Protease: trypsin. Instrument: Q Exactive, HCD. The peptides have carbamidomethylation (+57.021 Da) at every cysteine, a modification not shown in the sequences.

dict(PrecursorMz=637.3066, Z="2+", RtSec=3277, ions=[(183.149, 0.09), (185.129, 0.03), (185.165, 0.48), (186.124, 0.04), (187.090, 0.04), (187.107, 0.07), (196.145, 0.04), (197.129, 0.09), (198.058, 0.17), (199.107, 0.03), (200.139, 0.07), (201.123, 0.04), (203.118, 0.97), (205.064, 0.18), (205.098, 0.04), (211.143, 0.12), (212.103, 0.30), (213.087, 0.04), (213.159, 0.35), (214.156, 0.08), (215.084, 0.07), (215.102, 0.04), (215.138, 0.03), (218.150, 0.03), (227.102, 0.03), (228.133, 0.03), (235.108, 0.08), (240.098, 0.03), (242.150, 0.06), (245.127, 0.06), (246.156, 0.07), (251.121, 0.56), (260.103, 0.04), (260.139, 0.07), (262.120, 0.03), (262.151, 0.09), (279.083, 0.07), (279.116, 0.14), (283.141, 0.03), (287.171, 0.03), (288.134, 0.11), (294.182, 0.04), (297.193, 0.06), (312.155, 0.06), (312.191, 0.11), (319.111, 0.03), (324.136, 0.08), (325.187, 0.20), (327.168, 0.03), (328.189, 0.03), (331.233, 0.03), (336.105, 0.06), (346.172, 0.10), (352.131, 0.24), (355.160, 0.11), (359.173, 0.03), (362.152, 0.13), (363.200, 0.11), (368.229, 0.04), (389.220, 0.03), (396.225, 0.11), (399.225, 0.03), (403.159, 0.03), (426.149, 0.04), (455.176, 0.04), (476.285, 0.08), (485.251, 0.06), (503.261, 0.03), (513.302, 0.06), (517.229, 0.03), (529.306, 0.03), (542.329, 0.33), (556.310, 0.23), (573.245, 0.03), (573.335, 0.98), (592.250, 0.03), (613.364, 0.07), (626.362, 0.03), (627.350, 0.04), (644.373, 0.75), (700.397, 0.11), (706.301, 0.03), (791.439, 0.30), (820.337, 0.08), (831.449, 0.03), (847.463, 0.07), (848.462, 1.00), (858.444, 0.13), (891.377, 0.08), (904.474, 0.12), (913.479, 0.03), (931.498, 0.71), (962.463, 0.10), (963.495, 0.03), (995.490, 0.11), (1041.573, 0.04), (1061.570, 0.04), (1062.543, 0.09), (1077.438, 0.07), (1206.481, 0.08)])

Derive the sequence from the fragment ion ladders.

The neutral mass calculated from the precursor m/z 637.3066 and charge 2+ is 1272.599 Da.

y series, reading in from the C-terminus, initial value water plus a proton (19.018):
y2 262.151: +243.133 = a gap that fits D + K, or R + S (order open)
y3 363.200: +101.049 = T
y4 476.285: +113.085 = L/I
y5 573.335: +97.050 = P
y6 644.373: +71.038 = A
y7 791.439: +147.066 = F
y8 848.462: +57.023 = G
y9 995.490: +147.028 = M(+15.99)
MH+ - last y ion: 278.12 = a gap that fits F + M (order open)

Start at 1.007 (a proton) and follow the b series from the N-terminus:
b2 279.116: +278.109 = a gap that fits D + Y, or F + M (order open)
b3 426.149: +147.033 = M(+15.99)

Sequence with mass gaps: <278.109>M[Oxidation]GFAPLT<243.133>. I and L are not distinguished.

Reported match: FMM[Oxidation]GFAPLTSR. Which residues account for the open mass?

278.109 Da is FM, whose residues add up to 278.109.
243.133 Da is SR, whose residues add up to 243.133.
The whole peptide comes to 1272.600 Da, against 1272.599 measured.

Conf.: 0.99
Peaks accounted for: y2 262.151; y3 363.200; y4 476.285; y5 573.335; y5^2 287.171; y6 644.373; y7 791.439; y7^2 396.225; y8 848.462; y9 995.490; b2 279.116; b3 426.149; y2-17 245.127; y3-17 346.172; y5-17 556.310; y6-18 626.362; y6-17 627.350; y9-64 931.498; y10-64 1062.543; b3-64 362.152; a2 251.121; internal PLT-18 294.182; internal PLT 312.191; internal MM[Oxidation]G 336.105; internal M[Oxidation]GF 352.131; internal PLTS 399.225